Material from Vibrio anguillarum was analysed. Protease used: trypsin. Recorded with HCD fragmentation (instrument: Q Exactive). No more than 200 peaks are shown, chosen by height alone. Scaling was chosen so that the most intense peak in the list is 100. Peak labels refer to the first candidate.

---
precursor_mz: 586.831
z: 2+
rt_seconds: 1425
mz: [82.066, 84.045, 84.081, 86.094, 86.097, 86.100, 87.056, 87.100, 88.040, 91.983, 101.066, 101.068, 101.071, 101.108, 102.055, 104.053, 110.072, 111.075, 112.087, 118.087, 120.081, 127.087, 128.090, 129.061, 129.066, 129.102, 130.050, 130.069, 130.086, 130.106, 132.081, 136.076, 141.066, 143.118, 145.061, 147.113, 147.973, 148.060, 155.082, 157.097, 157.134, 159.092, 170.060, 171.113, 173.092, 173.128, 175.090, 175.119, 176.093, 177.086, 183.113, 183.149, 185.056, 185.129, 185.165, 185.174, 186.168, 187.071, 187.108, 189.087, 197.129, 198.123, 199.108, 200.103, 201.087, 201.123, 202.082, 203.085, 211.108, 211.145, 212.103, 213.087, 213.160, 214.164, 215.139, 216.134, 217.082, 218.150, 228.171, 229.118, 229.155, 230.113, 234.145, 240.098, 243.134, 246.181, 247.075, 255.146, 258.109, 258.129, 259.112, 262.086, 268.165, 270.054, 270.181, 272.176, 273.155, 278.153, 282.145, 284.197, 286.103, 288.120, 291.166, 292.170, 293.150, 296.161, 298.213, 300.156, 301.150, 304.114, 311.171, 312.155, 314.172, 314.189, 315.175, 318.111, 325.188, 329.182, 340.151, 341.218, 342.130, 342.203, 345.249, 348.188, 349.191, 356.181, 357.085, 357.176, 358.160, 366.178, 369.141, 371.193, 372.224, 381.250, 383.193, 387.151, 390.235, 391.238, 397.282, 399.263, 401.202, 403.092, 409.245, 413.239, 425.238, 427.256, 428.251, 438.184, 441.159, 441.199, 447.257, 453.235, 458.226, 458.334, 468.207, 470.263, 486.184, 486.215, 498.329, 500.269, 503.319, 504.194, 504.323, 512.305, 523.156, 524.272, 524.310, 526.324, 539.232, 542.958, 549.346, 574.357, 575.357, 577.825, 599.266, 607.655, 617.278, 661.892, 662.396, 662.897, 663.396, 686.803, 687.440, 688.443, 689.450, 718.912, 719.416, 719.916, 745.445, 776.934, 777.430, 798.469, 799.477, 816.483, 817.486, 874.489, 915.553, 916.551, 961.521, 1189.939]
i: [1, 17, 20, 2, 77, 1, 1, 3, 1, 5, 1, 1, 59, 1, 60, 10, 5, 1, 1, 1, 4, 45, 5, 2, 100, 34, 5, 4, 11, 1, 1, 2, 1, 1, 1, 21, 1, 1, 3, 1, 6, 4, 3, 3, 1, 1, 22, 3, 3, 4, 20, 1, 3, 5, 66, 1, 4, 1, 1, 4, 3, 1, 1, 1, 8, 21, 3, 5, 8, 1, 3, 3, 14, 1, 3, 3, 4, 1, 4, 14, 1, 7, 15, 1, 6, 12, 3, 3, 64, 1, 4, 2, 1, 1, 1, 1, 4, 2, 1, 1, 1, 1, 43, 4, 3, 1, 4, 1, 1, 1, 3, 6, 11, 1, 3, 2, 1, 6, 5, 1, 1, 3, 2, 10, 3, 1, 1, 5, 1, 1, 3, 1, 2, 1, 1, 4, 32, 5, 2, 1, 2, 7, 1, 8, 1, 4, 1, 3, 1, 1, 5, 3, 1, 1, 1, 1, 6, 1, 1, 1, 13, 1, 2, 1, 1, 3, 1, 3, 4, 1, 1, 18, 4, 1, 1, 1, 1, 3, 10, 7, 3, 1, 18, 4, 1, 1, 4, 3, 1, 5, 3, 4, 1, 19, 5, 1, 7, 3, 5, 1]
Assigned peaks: {"84.045": "imm(E-18)", "84.081": "imm(K-17)", "86.097": "imm(L/I)", "87.100": "imm(L/I) 13C", "101.071": "a2", "101.108": "imm(K)", "102.055": "imm(E)", "129.066": "b2", "129.102": "y1-18", "130.069": "b2 13C", "130.086": "y1-17", "145.061": "internal GS", "147.113": "y1", "157.097": "internal VG", "157.134": "internal LA-28", "173.092": "internal AE-28", "185.129": "internal LA", "201.087": "internal AE", "201.123": "internal EV-28", "211.108": "internal EV-18", "215.139": "internal EL-28", "216.134": "y2-18", "229.118": "internal EV", "230.113": "a3", "234.145": "y2", "240.098": "b3-18", "243.134": "internal EL", "258.109": "b3", "259.112": "b3 13C", "270.181": "internal IVG", "273.155": "y3-18", "282.145": "internal AEV-18", "284.197": "internal AIV", "291.166": "y3", "292.170": "y3 13C", "296.161": "internal ELA-18", "298.213": "internal LAI", "300.156": "internal AEV", "314.172": "internal ELA", "315.175": "internal ELA 13C", "329.182": "a4", "340.151": "internal EVE-18", "341.218": "internal AIVG", "342.203": "internal VEL", "357.176": "b4", "358.160": "internal EVE", "372.224": "y4-18", "390.235": "y4", "391.238": "y4 13C", "397.282": "internal LAIV", "413.239": "internal VELA", "427.256": "internal ELAI", "458.226": "a5", "468.207": "b5-18", "486.215": "b5", "503.319": "y5", "504.323": "y5 13C", "574.357": "y6", "575.357": "y6 13C", "577.825": "p-18^2", "687.440": "y7", "688.443": "y7 13C", "689.450": "y7 13C2", "798.469": "y8-18", "799.477": "y8-18 13C", "816.483": "y8", "817.486": "y8 13C", "915.553": "y9", "916.551": "y9 13C"}
Leading candidate: GAEVELAIVGSK (prob. 99%)
Modified residues: none | Theoretical neutral mass: 1171.6449 Da | Bond coverage: 10 of 11 | Precursor neutral mass: 1171.647 Da | Order taken from the database: G1-A2
Probable second peptide in the scan: LVSESAELVKV, charge 2, m/z 587.34; its peaks: y1 118.087, b2 213.160, y2 246.181, y3 345.249, y4 458.334, y7 745.445, y8 874.489, y9 961.521